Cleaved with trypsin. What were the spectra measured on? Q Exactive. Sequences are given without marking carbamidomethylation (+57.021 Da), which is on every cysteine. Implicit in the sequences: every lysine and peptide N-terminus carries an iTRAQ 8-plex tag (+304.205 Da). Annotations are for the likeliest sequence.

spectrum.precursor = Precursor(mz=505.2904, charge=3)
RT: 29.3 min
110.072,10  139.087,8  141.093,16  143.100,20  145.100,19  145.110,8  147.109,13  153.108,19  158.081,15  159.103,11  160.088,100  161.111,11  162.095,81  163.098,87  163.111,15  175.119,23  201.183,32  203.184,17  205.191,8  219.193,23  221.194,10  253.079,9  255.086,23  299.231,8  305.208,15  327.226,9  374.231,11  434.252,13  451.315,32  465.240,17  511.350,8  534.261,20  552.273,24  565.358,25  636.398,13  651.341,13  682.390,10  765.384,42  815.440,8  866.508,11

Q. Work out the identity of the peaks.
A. 765.384 is b4, 451.315 is y1, 565.358 is y2, 552.273 is b2, 534.261 is b2-H2O, 465.240 is b1, 636.398 is y3, 651.341 is b3

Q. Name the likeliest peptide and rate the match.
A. CSVNLANK [almost certain]

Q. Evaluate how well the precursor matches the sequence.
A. Calculation gives m/z 505.2921, hence an error of -3.3 ppm.

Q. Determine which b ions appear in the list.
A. b1, b2, b3 and b4.

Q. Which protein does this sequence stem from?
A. Isoform 1 of Four and a half LIM domains protein 1 (FHL1, Q13642-1), residues 255 to 262; the same sequence is also encoded elsewhere (other genes: 2).